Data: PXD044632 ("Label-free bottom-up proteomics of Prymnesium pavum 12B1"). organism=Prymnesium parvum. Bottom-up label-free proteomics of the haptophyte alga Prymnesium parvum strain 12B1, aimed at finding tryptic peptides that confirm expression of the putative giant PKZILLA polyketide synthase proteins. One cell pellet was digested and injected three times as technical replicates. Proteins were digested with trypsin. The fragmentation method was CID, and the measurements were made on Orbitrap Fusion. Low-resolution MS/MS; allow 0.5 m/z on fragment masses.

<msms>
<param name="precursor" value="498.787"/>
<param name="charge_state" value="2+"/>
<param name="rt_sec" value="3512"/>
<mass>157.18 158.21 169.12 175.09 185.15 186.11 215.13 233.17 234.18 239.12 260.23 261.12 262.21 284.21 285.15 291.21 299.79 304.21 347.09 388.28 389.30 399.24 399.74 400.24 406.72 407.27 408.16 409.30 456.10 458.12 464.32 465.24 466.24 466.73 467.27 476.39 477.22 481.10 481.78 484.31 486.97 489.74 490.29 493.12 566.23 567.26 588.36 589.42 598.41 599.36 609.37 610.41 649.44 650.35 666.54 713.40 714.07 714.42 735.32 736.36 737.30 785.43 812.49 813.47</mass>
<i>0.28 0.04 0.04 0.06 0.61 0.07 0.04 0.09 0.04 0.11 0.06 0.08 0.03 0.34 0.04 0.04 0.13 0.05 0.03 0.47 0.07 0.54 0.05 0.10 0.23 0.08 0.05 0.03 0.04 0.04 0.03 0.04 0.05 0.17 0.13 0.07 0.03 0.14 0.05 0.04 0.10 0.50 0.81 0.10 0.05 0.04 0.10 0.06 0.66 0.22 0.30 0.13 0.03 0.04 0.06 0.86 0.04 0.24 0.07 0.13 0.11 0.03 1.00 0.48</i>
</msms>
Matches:
1. ALVDPIPSGK - 99%
Matched intensity: 64% | Bond coverage: 5 of 9 | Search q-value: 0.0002 | Protein: Nucleoside diphosphate kinase-like domain-containing protein (AB1Y20_010493, A0AB34ISE4) | Position in protein: 769-778 | Organism: Prymnesium parvum | Precursor neutral mass: 995.559 Da | Order taken from the database: A1-L2, P5-I6, S8-K10
Annotated peaks:
a2: 157.18
b2: 185.15
b3: 284.21
y3: 291.21
y6++: 299.79
y4: 388.28
y4 isotope: 389.30
b4: 399.24
y8++: 406.72
y5-NH3: 484.31
p-H2O++: 489.74
y6: 598.41
y6 isotope: 599.36
b6: 609.37
b6 isotope: 610.41
y7: 713.40
y8: 812.49
y8 isotope: 813.47